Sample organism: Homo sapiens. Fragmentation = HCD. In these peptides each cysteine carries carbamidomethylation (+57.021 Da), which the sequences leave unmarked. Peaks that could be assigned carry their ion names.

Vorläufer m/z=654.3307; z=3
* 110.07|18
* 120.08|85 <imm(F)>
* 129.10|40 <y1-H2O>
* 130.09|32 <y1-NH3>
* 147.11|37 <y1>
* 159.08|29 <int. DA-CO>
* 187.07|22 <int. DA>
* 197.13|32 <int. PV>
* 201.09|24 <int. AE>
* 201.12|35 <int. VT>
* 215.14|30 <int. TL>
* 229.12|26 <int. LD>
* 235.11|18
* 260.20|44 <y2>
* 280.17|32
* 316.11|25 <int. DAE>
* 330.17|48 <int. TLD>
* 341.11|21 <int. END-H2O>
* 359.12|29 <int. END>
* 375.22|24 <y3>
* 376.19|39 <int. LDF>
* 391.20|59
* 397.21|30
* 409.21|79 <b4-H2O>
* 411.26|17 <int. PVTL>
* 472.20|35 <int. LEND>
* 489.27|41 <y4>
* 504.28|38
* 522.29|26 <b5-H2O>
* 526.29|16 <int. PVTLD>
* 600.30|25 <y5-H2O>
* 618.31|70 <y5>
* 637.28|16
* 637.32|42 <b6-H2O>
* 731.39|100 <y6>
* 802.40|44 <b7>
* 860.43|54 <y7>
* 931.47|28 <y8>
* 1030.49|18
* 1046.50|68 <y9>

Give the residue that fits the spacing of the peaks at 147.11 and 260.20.
Here the gap is 113.09, a match for leucine or isoleucine (L/I) with its residue mass of 113.08.

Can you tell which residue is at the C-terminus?
The residue is lysine (K).

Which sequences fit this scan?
{"EPVTLDFLDAELENDIK": "99%"}

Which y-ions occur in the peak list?
y1, y2, y3, y4, y5, y6, y7, y8 and y9.

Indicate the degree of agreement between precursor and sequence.
That is an error of +1.3 ppm, since the calculated m/z is 654.3298.

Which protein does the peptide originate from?
Voltage-dependent calcium channel subunit alpha-2/delta-1 (CACNA2D1, P54289), residues 555 to 571.